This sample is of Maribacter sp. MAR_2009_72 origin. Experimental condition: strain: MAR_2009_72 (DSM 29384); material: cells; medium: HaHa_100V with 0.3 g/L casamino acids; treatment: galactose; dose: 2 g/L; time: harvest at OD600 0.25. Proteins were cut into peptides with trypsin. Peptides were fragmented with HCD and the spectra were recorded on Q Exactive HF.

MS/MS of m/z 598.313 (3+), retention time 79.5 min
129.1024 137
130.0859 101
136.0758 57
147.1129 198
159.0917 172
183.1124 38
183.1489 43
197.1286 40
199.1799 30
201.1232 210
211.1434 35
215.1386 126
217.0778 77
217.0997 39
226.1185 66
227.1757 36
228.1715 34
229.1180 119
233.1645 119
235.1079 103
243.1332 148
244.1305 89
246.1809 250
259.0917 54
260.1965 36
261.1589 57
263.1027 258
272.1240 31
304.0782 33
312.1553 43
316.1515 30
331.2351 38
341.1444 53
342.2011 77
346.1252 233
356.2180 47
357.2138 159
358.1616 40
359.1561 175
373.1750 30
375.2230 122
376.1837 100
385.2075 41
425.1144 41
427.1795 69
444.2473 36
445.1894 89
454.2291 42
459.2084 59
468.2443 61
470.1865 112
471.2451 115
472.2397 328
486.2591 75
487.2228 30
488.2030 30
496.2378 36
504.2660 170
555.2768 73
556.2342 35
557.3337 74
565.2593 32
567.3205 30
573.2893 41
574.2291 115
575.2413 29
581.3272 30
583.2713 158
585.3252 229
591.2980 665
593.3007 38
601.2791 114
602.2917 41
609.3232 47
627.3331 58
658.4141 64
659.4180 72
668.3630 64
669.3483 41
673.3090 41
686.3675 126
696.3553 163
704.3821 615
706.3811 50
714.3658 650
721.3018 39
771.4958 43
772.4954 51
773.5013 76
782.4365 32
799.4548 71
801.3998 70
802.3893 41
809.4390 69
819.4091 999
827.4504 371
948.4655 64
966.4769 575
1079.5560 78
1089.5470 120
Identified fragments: y1 +K (147.11) | y2 +V (246.18) | y3 +E (375.22) | y4 +E (504.27) | y5 +S (591.30) | y6 +L (704.38) | y7 +D (819.41) | y8 +F (966.48) | y9 +I (1079.56) | b2 +DK (244.13) | b3 +D (359.16) | b4 +I (472.24) | b5 +L (585.33) | b6 +E (714.37) | b7 +I (827.45) | b9 +FD (1089.55) | y1-H2O (129.10) | y1-NH3 (130.09) | y2-H2O (228.17) | y3-H2O (357.21) | y4-H2O (486.26) | y5-H2O (573.29) | y6-H2O (686.37) | y7-H2O (801.40) | y7-NH3 (802.39) | y8-H2O (948.47) | b2-H2O (226.12) | b3-H2O (341.14) | b4-H2O (454.23) | b6-H2O (696.36) | b7-H2O (809.44) | b10-NH3²⁺ (593.30) | a4 (444.25) | a7 (799.45) | internal LS-H2O (183.11) | internal IL-CO (199.18) | internal LS (201.12) | internal LE-CO (215.14) | internal IL (227.18) | internal DI (229.12) | internal IF-CO (233.16) | internal FD-CO (235.11) | internal LE (243.13) | internal EE (259.09) | internal IF (261.16) | internal FD (263.10) | internal DLS (316.15) | internal DIL (342.20) | internal SEE (346.13) | internal ILE (356.22) | internal EEV (358.16) | internal IFD (376.18) | internal DLSE (445.19) | internal LSEE (459.21) | internal DILE (471.25)
Putative peptide: DKDILEIFDLSEEVK
ID confidence: very high, 99%
Close rivals: nothing close
Mods: none; Intensity explained: 78%; Backbone bonds with an ion: 13 of 14; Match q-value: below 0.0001; Observed mass: 1791.917 Da